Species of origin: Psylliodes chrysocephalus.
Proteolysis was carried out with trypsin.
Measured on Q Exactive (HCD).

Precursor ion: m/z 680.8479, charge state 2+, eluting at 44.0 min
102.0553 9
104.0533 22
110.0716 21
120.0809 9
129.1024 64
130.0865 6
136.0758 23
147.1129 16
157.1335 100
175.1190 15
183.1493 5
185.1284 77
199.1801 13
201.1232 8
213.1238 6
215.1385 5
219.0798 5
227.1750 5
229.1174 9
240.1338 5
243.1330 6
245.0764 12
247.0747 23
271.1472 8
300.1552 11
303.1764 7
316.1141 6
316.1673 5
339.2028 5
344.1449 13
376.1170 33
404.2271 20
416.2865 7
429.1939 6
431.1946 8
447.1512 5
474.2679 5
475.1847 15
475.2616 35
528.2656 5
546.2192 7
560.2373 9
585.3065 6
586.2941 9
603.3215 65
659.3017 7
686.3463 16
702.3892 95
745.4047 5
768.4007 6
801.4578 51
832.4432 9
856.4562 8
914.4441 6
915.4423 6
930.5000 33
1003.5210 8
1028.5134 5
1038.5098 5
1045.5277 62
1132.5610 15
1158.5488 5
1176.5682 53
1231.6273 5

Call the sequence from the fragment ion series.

Converting the precursor at m/z 680.8479 (2+) to neutral mass gives 1359.681 Da.

With water plus a proton (19.018) as the starting point, the y ladder from the C-terminus reads:
y1 175.1190: +156.1012 = R
y2 303.1764: +128.0574 = Q
y3 404.2271: +101.0507 = T
y4 475.2616: +71.0345 = A
y5 603.3215: +128.0599 = Q
y6 702.3892: +99.0677 = V
y7 801.4578: +99.0686 = V
y8 930.5000: +129.0422 = E
y9 1045.5277: +115.0277 = D
y10 1176.5682: +131.0405 = M
Subtract the last y ion from the whole peptide (MH+): 184.12 = maybe A + L/I; order not shown

Reading from the N-terminal end, the b series starts at a proton (1.007):
b2 185.1284: +184.1211 = maybe A + L/I; order not shown
b3 316.1673: +131.0389 = M
b4 431.1946: +115.0273 = D
b5 560.2373: +129.0427 = E
b6 659.3017: +99.0644 = V

From these steps alone: <184.1211>MDEVVQATQR.

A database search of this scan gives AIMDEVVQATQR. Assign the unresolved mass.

The gap of 184.1211 is AI, calculated 184.121.
Its calculated mass is 1359.682 Da, and the precursor gives 1359.681.

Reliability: almost certain, 99%
Annotation: y1 = 175.1190 | y2 = 303.1764 | y3 = 404.2271 | y4 = 475.2616 | y5 = 603.3215 | y6 = 702.3892 | y7 = 801.4578 | y8 = 930.5000 | y9 = 1045.5277 | y10 = 1176.5682 | b2 = 185.1284 | b3 = 316.1673 | b4 = 431.1946 | b5 = 560.2373 | b6 = 659.3017 | y5-H2O = 585.3065 | y5-NH3 = 586.2941 | y10-H2O = 1158.5488 | a2 = 157.1335 | EV-CO internal = 201.1232 | MD-CO internal = 219.0798 | EV internal = 229.1174 | DE internal = 245.0764 | MD internal = 247.0747 | DEV internal = 344.1449 | MDE internal = 376.1170 | MDEV internal = 475.1847 | imm E = 102.0553 | imm M = 104.0533